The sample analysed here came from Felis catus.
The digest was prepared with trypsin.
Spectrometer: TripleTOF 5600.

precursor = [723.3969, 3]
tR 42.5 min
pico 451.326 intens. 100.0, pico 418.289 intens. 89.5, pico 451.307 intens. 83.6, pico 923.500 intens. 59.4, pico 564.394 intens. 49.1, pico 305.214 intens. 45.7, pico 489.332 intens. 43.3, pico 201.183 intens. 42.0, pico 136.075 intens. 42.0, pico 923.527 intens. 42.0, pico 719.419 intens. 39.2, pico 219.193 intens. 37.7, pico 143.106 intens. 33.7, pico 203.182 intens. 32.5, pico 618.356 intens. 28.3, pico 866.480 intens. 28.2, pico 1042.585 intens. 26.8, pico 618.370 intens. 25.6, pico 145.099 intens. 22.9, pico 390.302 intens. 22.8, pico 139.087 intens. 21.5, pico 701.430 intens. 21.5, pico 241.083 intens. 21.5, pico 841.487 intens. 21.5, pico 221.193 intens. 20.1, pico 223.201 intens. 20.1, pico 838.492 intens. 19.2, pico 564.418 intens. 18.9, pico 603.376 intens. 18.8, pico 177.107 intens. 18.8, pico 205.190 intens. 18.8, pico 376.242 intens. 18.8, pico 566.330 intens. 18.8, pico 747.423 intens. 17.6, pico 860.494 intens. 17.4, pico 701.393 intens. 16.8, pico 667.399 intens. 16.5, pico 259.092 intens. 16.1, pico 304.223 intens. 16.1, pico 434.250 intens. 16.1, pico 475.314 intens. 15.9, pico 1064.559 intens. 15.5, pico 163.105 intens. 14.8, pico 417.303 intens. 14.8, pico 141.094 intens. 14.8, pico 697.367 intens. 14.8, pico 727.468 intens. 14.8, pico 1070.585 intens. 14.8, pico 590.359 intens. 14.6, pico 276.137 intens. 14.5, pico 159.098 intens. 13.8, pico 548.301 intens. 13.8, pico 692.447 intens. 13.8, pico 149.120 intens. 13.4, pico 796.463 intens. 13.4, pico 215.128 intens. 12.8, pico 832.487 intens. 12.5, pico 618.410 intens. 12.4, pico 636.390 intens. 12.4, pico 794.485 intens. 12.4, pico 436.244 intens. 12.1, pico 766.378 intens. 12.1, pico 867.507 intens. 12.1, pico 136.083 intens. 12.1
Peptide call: (itraq8)-IAETFGFQENYIK(itraq8), probability 99%
Modified residues: an iTRAQ 8-plex tag on the N-terminus and an iTRAQ 8-plex tag on K13; Calculated mass: 2167.1775 Da; Backbone bonds with an ion: 11 of 12; Taxon: Felis catus; Neutral mass: 2167.169 Da; Stretches of unproven order: Q8-E9
Ions assigned: y1 = 451.326; y2 = 564.394; y3 = 727.468; y4 = 841.487; b1 = 418.289; b2 = 489.332; b3 = 618.370; b4 = 719.419; b5 = 866.480; b6 = 923.527; b7 = 1070.585; a1 = 390.302; a5 = 838.492; a7 = 1042.585; imm. Y = 136.075; intact tag = 305.214